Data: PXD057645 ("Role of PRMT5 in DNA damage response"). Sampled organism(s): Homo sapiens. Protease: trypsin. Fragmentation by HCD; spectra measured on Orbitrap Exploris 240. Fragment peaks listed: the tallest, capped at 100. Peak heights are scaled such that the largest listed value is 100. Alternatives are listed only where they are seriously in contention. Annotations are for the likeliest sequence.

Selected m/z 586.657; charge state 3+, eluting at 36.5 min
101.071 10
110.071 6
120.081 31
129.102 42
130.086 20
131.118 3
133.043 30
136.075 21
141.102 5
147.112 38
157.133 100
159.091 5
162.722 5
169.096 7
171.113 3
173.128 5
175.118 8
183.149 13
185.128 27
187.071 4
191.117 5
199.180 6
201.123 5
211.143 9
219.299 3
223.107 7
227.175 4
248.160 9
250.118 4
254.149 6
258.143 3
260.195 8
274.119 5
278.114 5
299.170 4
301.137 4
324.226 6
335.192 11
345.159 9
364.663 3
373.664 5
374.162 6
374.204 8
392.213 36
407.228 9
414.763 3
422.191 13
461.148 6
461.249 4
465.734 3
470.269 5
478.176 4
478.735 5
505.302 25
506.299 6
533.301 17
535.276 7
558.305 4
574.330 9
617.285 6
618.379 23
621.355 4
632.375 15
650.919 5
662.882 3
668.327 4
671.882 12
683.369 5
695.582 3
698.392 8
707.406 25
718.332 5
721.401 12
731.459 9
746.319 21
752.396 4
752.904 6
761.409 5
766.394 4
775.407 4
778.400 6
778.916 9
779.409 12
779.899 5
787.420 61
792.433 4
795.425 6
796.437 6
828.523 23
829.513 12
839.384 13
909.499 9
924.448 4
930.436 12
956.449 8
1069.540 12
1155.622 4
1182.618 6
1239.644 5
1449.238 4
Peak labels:
y1 +K: 147.11
y2 +T: 248.16
y3 +S: 335.19
y4 +G: 392.21
y5 +I: 505.30
y6 +L: 618.38
y7 +L: 731.46
y8 +P: 828.52
y8++: 414.76
y11++ +RQE: 621.36
y12++ +T: 671.88
y13++ +A: 707.41
y14++ +C[Carbamidomethyl]: 787.42
b2 +AL: 185.13
b3 +C[Carbamidomethyl]: 345.16
b8: 930.44
y1-H2O: 129.10
y1-NH3: 130.09
y4-H2O: 374.20
y12-H2O++: 662.88
y13-H2O++: 698.39
y14-NH3++: 778.92
a2: 157.13
internal IG: 171.11
internal PL-CO: 183.15
internal LL-CO: 199.18
internal PL: 211.14
internal LL: 227.18
internal IGS: 258.14
internal LC[Carbamidomethyl]: 274.12
internal PLL: 324.23
immonium Q: 101.07
immonium C(cam): 133.04
Proposed sequence: ALC[Carbamidomethyl]ATRQEPLLIGSTK, near certain, 99%
Modifications: carbamidomethylation on C3 | Calculated mass: 1756.9506 Da | Matched intensity: 57% | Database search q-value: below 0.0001 | Source protein: Fatty acid synthase (FASN, P49327) | Location: 311-326 | Taxon: Homo sapiens | Stretches of unproven order: A1-L2, R6-E8